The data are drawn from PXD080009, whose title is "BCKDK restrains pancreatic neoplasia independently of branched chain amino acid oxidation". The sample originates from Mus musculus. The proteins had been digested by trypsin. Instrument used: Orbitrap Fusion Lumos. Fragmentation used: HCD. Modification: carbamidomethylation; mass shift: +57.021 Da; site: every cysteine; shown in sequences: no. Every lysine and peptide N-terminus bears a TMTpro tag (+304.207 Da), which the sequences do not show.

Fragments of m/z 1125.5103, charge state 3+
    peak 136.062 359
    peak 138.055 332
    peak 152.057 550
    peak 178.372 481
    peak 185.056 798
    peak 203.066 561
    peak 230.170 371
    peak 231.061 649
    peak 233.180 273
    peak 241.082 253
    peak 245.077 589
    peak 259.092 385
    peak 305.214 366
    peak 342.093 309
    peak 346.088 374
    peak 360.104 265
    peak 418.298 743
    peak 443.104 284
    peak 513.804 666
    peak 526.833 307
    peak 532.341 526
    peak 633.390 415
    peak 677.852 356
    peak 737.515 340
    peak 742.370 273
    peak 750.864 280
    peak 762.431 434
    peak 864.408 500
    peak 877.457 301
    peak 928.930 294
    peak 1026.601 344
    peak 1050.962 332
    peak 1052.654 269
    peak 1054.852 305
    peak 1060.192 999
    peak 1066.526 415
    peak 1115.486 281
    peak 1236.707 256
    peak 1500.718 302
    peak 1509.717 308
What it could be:
1. KSLDS[Phospho]DES[Phospho]EDEDDDYQQKR [90%]
Modifications: phosphorylation on S5 and phosphorylation on S8
Molecular formula: C115[13C]21H217N29[15N]6O59P2
Precursor error: +1.0 ppm
Explained intensity: 19%
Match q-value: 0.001
From protein: 28 kDa heat- and acid-stable phosphoprotein (Pdap1, Q3UHX2)
Protein positions: 56-74
Species: Mus musculus
Neutral mass: 3373.509 Da
Ion assignments: 305.214 = cleaved tag, 513.804 = y_5++, 526.833 = b_4++, 737.515 = b_1+, 750.864 = y_9++, 1026.601 = y_5+, 1052.654 = b_4+, 1236.707 = b_6-H3PO4+, 1500.718 = y_9+